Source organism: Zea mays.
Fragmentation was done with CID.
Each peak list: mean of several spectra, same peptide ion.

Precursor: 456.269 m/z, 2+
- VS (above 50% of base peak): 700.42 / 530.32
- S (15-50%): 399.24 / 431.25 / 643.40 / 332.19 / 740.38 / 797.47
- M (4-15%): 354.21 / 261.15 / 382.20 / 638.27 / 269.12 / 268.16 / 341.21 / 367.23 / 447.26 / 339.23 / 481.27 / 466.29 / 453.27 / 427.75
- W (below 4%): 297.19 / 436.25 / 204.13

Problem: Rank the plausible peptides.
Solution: GGPGLVVAGGK
Probability correct: 0.99

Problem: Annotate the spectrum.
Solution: y2 +GK 204.13 | y3 +G 261.15 | y4 +A 332.19 | y5 +V 431.25 | y6 +V 530.32 | y7 +L 643.40 | y8 +G 700.42 | y9 +P 797.47 | y9(2+) 399.24 | y10(2+) +G 427.75 | b4 269.12 | b5 +L 382.20 | b6 +V 481.27 | a5 354.21 | a6 453.27 | precursor-H2O(2+) 447.26 | PGL internal 268.16 | PGLV internal 367.23 | PGLVV internal 466.29

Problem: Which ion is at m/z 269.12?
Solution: The peak at m/z 269.12 is the ion b4, which here means the first 4 residues (GGPG), charge 1+.

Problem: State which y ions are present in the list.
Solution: y2, y3, y4, y5, y6, y7, y8, y9 and y10.

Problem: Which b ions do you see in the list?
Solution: b4, b5 and b6.